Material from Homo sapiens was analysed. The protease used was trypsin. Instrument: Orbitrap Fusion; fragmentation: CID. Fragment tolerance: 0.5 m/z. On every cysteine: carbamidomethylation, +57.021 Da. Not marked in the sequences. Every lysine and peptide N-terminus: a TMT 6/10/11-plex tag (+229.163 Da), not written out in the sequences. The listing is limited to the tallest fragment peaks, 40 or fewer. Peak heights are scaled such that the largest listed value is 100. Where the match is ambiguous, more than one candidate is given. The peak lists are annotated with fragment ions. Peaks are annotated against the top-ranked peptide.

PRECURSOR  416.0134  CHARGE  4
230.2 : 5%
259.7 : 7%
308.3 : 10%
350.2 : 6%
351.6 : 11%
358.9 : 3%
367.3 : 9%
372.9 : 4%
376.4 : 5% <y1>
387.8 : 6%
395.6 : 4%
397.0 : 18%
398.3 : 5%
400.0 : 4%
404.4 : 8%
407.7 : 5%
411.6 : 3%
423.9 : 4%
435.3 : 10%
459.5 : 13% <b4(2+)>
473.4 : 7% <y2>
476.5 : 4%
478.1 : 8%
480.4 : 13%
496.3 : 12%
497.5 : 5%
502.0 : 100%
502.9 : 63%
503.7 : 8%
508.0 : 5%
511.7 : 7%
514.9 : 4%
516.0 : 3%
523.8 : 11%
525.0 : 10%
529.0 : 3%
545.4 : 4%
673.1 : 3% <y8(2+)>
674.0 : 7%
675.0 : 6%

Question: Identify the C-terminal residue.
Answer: Lysine, written K.

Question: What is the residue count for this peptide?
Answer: Peptide length = 9 residues.

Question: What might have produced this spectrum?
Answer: SKSRSPSPK (prob. 0.98)

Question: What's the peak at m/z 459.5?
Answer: The ion b4(2+) gives the peak at m/z 459.5; it corresponds to the first 4 residues (SKSR), charge 2+.